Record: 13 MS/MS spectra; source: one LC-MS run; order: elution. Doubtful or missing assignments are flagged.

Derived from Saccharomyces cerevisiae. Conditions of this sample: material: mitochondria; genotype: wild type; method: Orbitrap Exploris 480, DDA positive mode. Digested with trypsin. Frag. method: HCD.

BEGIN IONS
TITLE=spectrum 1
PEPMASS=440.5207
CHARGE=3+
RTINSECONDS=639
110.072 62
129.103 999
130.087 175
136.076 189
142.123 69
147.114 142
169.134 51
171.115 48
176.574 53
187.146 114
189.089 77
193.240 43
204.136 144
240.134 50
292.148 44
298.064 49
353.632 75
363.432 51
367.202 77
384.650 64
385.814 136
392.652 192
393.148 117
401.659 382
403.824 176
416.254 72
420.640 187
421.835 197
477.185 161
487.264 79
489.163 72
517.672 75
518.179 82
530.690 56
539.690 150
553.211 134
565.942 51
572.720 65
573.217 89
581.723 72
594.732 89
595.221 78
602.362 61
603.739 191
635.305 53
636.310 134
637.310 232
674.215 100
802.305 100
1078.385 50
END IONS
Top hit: ITSTDPNADYGK, carrying a calcium ion in place of two protons (+37.947 Da) at an undetermined site
Chance of being right: 90%
Peak identities:
- 129.103: y1-H2O
- 130.087: y1-NH3
- 136.076: Y immonium
- 147.114: y1
- 187.146: a2
- 204.136: y2
- 367.202: y3
- 392.652: y7-H2O 2+
- 393.148: y7-NH3 2+
- 401.659: y7 2+
- 553.211: y10 2+
- 594.732: y11-H2O 2+
- 595.221: y11-NH3 2+
- 603.739: y11 2+
- 802.305: y7

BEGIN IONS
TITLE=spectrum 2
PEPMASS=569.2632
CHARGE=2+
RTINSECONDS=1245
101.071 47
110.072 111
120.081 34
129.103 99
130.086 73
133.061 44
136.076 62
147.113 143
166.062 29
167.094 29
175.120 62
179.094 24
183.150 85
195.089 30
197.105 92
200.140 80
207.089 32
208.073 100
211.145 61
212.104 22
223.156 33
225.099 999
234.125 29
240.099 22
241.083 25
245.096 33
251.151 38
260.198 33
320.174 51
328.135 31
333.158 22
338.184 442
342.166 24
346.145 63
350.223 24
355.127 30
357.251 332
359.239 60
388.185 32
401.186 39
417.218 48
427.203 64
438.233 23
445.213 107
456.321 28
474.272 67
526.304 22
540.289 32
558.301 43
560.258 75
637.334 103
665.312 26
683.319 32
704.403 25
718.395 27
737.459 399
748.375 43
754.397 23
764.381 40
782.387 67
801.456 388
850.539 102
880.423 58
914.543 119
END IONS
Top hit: QEN(+0.98)QYDALR
Chance of being right: 75%
Other contenders: something unlisted, 25%
Peak identities:
- 101.071: a1
- 136.076: Y immonium
- 175.120: y1
- 240.099: b2-H2O
- 241.083: b2-NH3
- 355.127: b3-H2O
- 359.239: y3
- 474.272: y4
- 560.258: parent-H2O 2+
- 637.334: y5
- 748.375: y6-NH3
- 880.423: y7

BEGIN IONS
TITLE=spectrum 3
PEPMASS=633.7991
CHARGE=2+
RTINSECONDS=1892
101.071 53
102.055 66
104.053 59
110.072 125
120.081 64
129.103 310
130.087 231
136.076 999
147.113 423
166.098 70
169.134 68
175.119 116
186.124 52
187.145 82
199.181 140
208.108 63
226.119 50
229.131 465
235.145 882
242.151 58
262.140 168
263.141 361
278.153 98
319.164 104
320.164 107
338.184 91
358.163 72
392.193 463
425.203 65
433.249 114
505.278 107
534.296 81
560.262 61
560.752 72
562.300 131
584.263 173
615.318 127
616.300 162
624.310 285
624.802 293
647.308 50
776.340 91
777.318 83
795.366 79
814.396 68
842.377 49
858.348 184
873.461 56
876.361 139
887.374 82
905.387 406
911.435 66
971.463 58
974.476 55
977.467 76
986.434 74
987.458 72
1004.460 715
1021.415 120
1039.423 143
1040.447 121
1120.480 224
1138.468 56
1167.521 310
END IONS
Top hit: no peptide assigned

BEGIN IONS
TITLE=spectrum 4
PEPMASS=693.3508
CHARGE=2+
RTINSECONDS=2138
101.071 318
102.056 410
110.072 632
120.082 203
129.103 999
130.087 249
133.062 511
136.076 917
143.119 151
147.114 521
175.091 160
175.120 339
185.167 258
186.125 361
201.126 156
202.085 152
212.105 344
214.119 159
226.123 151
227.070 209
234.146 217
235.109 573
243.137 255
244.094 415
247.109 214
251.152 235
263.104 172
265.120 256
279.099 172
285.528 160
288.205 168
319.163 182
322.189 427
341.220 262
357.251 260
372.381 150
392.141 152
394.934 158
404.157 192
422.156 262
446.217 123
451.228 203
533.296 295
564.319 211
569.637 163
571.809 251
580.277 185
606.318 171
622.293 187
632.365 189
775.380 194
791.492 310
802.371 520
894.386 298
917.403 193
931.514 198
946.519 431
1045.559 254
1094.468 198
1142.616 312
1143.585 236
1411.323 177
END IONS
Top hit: DQPNADIVTIGDK
Chance of being right: 99%
Error: +2.6 ppm
Bond coverage: 7 of 12
Peak identities:
- 101.071: Q immonium
- 129.103: y1-H2O
- 130.087: y1-NH3
- 147.114: y1
- 227.070: b2-NH3
- 244.094: b2
- 319.163: y3
- 533.296: y5
- 571.809: y11 2+
- 632.365: y6
- 931.514: y9
- 1045.559: y10
- 1142.616: y11

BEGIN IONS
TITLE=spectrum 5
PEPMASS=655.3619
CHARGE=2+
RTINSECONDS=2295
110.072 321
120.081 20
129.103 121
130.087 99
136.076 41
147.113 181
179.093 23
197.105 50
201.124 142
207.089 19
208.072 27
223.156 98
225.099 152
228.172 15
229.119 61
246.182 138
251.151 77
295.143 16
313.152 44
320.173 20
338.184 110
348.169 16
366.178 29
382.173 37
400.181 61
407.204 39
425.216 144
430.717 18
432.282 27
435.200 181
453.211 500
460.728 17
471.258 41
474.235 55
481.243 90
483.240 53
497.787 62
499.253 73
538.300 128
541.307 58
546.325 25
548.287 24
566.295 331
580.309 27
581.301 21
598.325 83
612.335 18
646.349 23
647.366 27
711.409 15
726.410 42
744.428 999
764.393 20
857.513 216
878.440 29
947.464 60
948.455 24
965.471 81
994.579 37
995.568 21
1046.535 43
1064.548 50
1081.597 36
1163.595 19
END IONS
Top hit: DLSHIPTNSVVK
Chance of being right: 99%
Error: +4.2 ppm
Bond coverage: 9 of 11
Peak identities:
- 110.072: H immonium
- 129.103: y1-H2O
- 130.087: y1-NH3
- 147.113: y1
- 197.105: internal-SH-CO
- 201.124: a2
- 207.089: internal-SH-H2O
- 223.156: internal-HI-CO
- 225.099: internal-SH
- 228.172: y2-H2O
- 229.119: b2
- 246.182: y2
- 251.151: internal-HI
- 295.143: internal-PTN-H2O
- 313.152: internal-PTN
- 320.173: internal-LSH-H2O
- 338.184: internal-LSH
- 400.181: internal-PTNS
- 425.216: a4
- 430.717: b8-H2O 2+
- 432.282: y4
- 435.200: b4-H2O
- 453.211: b4
- 474.235: b9-H2O 2+
- 483.240: b9 2+
- 497.787: y9 2+
- 499.253: internal-PTNSV
- 538.300: a5
- 541.307: y10 2+
- 546.325: y5
- 548.287: b5-H2O
- 566.295: b5
- 598.325: internal-PTNSVV
- 646.349: parent-H2O 2+
- 726.410: y7-H2O
- 744.428: y7
- 764.393: b7
- 857.513: y8
- 878.440: b8
- 947.464: b9-H2O
- 948.455: b9-NH3
- 965.471: b9
- 994.579: y9
- 1046.535: b10-H2O
- 1064.548: b10
- 1081.597: y10

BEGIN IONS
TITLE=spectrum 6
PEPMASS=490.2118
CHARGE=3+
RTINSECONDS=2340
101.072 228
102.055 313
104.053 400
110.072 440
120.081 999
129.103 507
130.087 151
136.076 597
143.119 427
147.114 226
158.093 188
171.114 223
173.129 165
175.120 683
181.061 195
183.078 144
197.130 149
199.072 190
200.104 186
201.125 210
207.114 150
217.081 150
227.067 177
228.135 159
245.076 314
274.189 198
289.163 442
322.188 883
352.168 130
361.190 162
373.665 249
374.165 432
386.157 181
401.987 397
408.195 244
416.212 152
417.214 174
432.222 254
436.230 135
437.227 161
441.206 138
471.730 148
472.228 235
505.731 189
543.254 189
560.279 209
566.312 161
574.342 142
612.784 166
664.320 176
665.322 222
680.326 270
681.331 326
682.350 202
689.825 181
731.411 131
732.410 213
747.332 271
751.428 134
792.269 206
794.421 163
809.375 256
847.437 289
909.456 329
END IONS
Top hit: EDDVEEAVQAADR with a sodium ion in place of a proton (+21.982 Da); the site is not settled
Chance of being right: 90%
Peak identities:
- 101.072: Q immonium
- 102.055: a1
- 158.093: y1-NH3
- 175.120: y1
- 217.081: a2
- 227.067: b2-H2O
- 245.076: b2
- 361.190: y3
- 432.222: y4
- 441.206: y8 2+
- 505.731: y9 2+
- 543.254: y5-NH3
- 560.279: y5
- 612.784: y11 2+
- 792.269: b7-H2O

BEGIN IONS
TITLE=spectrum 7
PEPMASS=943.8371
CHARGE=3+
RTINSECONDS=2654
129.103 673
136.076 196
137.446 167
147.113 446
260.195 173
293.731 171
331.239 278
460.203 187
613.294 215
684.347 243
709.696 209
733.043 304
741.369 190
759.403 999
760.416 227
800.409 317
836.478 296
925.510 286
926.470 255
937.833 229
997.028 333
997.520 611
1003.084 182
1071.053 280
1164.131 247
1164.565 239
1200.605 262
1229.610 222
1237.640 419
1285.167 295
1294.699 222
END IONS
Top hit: KINFSVFPGHQGGPHN(+0.98)HTIGAMAVALK
Chance of being right: 50%
Other contenders: KINFSVFPGHQGGPHNHTIGAMAVALK selected as M+1, 25%; KINFSVFPGHQ(+0.98)GGPHNHTIGAMAVALK, 10%
The extra dalton could be deamidation or an isotope peak.
Peak identities under the best match:
- 129.103: y1-H2O
- 147.113: y1
- 331.239: y3
- 759.403: y15 2+
- 836.478: b7
- 937.833: parent-H2O 3+
- 997.520: y20 2+
- 1071.053: y21 2+
- 1200.605: b23 2+
- 1237.640: y24 2+
- 1294.699: b12-H2O

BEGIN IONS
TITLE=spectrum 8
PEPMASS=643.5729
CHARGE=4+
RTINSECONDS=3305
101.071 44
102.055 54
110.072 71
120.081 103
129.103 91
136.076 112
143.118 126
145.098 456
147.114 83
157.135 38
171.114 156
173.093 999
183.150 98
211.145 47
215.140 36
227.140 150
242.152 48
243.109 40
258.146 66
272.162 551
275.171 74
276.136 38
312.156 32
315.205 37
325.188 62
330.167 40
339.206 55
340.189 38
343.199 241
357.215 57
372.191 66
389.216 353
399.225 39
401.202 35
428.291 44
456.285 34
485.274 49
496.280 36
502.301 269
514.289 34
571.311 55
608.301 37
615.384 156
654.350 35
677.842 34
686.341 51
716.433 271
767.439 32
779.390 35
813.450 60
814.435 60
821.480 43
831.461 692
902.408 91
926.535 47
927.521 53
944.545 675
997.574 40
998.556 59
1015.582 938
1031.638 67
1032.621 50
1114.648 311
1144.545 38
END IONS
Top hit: FQIHN(+0.98)GKEYVPIEISEDMVGHK
Chance of being right: 45%
Other contenders: something unlisted, 55%
Peak identities:
- 101.071: Q immonium
- 102.055: E immonium
- 110.072: H immonium
- 120.081: F immonium
- 129.103: y1-H2O
- 136.076: Y immonium
- 147.114: y1
- 276.136: b2
- 312.156: b5-H2O 2+
- 372.191: b3-NH3
- 389.216: b3
- 571.311: y5
- 677.842: y12 2+
- 686.341: y6
- 902.408: y8
- 1144.545: y10

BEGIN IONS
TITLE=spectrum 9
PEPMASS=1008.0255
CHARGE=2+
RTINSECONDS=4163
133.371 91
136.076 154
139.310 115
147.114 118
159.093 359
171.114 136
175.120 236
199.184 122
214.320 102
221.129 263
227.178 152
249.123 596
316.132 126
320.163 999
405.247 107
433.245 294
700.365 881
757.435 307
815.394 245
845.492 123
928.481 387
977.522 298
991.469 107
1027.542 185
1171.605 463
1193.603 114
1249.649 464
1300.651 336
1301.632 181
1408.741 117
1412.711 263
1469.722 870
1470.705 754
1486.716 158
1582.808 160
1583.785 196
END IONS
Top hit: TFALIGYGSQGYGQGLNLR
Chance of being right: 99%
Error: +4.6 ppm
Bond coverage: 9 of 18
Peak identities:
- 136.076: Y immonium
- 171.114: internal-IG
- 175.120: y1
- 199.184: internal-LI-CO
- 221.129: a2
- 227.178: internal-LI
- 249.123: b2
- 320.163: b3
- 433.245: b4
- 757.435: y7
- 977.522: y9
- 1249.649: y12
- 1412.711: y13
- 1469.722: y14
- 1582.808: y15

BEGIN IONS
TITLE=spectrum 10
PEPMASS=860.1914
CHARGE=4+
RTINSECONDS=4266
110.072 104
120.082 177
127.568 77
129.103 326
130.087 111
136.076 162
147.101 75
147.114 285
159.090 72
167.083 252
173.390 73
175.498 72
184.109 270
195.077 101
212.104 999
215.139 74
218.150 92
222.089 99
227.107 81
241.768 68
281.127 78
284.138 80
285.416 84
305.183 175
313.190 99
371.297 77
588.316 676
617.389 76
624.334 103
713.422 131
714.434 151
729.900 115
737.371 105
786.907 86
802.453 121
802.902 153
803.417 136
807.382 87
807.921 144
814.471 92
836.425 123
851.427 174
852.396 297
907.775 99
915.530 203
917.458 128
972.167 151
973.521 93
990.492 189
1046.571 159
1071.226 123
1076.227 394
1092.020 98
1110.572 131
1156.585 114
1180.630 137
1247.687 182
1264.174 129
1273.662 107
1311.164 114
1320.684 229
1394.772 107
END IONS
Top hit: PNPSKPRPNEELVFGQTFTDHMLTIPWSAK
Chance of being right: 90%
Error: +3.7 ppm
Bond coverage: 11 of 29
Peak identities:
- 110.072: H immonium
- 120.082: F immonium
- 129.103: y1-H2O
- 130.087: y1-NH3
- 147.114: y1
- 159.090: W immonium
- 184.109: a2
- 195.077: b2-NH3
- 212.104: b2
- 215.139: internal-LT
- 218.150: y2
- 284.138: internal-PW
- 305.183: y3
- 313.190: internal-PSK
- 588.316: y5
- 729.900: b13 2+
- 802.453: y7
- 803.417: b14 2+
- 915.530: y8
- 972.167: y25 3+
- 990.492: y17 2+
- 1046.571: y9
- 1076.227: y28 3+

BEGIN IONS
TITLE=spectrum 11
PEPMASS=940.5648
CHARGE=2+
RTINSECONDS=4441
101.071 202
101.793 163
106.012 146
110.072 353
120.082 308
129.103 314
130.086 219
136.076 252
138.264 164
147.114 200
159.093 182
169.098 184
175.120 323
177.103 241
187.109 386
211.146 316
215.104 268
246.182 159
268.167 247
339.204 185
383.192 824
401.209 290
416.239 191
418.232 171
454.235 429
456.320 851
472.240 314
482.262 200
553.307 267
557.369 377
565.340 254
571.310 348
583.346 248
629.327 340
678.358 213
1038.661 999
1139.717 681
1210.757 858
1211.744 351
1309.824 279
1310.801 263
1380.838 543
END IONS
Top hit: VDVSVAVATPTGLLTPIVK
Chance of being right: 99%
Error: +6.4 ppm
Bond coverage: 11 of 18
Peak identities:
- 129.103: y1-H2O
- 130.086: y1-NH3
- 147.114: y1
- 187.109: a2
- 211.146: internal-PI
- 215.104: b2
- 246.182: y2
- 383.192: b4-H2O
- 401.209: b4
- 456.320: y4
- 482.262: b5-H2O
- 553.307: b6-H2O
- 557.369: y5
- 571.310: b6
- 583.346: internal-PTGLLT
- 1038.661: y10
- 1139.717: y11
- 1210.757: y12
- 1309.824: y13
- 1380.838: y14

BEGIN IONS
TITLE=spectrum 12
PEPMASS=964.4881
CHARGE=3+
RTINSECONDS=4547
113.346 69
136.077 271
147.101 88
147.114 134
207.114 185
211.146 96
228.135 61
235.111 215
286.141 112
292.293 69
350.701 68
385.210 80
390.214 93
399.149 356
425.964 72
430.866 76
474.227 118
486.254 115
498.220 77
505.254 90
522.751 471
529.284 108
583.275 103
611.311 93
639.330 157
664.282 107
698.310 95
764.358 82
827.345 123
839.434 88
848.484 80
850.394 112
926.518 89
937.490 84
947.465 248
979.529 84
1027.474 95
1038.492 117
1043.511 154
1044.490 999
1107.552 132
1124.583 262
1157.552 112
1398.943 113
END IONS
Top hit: EGVVTPINWQPADDVIIPPSVSN(+0.98)DEAK
Chance of being right: 75%
Other contenders: something unlisted, 25%
Peak identities:
- 147.114: y1
- 211.146: internal-PI
- 228.135: internal-IN
- 286.141: b3
- 385.210: b4
- 474.227: y9 2+
- 486.254: b5
- 498.220: internal-PADDV
- 522.751: y10 2+
- 583.275: internal-PPSVSN(+0.98)
- 611.311: internal-PADDVI
- 639.330: internal-PINWQ
- 664.282: y6
- 850.394: y8
- 1027.474: y10-NH3
- 1044.490: y10
- 1107.552: b10-NH3
- 1124.583: b10
- 1157.552: y11

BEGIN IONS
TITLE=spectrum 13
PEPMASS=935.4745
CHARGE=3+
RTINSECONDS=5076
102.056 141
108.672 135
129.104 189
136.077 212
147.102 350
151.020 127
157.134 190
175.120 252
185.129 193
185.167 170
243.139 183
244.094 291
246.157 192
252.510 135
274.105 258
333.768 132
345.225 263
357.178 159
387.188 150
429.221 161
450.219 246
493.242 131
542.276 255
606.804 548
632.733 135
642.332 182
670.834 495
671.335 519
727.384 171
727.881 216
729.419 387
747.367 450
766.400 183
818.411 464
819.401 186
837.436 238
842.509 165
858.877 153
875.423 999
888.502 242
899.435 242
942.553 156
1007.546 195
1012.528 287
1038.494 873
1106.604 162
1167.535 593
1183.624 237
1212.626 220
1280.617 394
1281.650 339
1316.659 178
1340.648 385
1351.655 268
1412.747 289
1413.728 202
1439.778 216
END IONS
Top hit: IIGPNAGEM(+15.99)IAEAGLALEYGASAEDVAR
Chance of being right: 90%
Error: +11.3 ppm
Bond coverage: 13 of 27
Peak identities:
- 102.056: E immonium
- 136.077: Y immonium
- 175.120: y1
- 246.157: y2
- 345.225: y3
- 747.367: y7
- 818.411: y8
- 875.423: y9
- 899.435: b9
- 1012.528: b10
- 1038.494: y10
- 1167.535: y11
- 1280.617: y12
- 1340.648: b14
- 1351.655: y13